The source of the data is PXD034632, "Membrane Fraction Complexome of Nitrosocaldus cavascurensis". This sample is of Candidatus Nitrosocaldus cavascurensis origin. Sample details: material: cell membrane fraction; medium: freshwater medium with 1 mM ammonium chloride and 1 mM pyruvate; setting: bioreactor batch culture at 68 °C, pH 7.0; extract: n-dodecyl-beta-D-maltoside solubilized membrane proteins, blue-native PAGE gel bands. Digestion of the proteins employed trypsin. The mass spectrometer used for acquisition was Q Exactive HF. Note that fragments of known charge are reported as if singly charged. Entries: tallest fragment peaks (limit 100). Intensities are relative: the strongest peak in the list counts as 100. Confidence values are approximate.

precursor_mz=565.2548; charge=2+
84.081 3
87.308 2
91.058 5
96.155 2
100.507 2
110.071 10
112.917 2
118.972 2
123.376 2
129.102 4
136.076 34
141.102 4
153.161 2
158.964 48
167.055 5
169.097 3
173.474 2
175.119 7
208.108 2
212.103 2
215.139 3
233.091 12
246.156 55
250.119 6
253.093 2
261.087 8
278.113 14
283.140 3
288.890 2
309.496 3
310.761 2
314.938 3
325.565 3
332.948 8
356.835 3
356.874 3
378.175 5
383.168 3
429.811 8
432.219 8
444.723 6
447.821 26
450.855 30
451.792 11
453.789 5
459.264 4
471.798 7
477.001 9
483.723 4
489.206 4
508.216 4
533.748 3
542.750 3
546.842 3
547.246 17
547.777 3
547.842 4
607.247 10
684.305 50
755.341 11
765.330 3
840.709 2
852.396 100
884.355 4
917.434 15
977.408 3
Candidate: YNPAHDADAR (high)
Modified residues: none
Formula: C47H68N16O17
Share of listed intensity explained: 56%
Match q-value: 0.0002
Measured neutral mass: 1128.495 Da
What each peak is:
110.071 → immonium H
136.076 → immonium Y
141.102 → PA-CO internal
169.097 → PA internal
175.119 → y1
212.103 → NP internal
246.156 → y2
250.119 → a2
253.093 → HD internal
261.087 → b2-NH3
278.113 → b2
283.140 → NPA internal
378.175 → y7++
432.219 → y4
483.723 → y9++
547.246 → y5
607.247 → PAHDAD internal
684.305 → y6
755.341 → y7
852.396 → y8
884.355 → b8